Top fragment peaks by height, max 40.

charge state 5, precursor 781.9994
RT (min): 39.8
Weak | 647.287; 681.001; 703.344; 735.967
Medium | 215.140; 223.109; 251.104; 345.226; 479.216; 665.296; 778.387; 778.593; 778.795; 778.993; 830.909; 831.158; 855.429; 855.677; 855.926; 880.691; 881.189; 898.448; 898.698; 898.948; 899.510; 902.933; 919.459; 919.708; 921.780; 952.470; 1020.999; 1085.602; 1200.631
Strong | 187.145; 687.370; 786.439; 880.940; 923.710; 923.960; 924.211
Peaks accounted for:
a2: 187.145
b2: 215.140
y3: 345.226
y18+++: 681.001
y12++: 703.344
p-H2O^5: 778.387
p-NH3^5: 778.593
p-NH3^5 isotope: 778.795
p-NH3^5 2nd isotope: 778.993
y16++: 902.933
y26+++: 921.780
y17++: 952.470
y18++: 1020.999
Likeliest peptide: TLTATVEDAIKHGADGVSVHVNLGDETERDMLADLGR
Probability correct: 60%
Another precursor seems to contribute: SYIDWIVPNTDLK, 2+, precursor 782.41. Ions: b2 251.104, b4 479.216, b5 665.296, y6 687.370, y7 786.439, y9 1085.602, y10 1200.631

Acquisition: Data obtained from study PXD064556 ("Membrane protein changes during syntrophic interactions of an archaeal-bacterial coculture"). Species listed for the study: Nitratidesulfovibrio vulgaris str. Hildenborough and Methanococcus maripaludis S2. Experimental condition: material: whole cells; medium: CCMA medium, anaerobic, 37 °C; time: stationary phase. The digestion used trypsin. Instrument and fragmentation method: Orbitrap Exploris 480, HCD.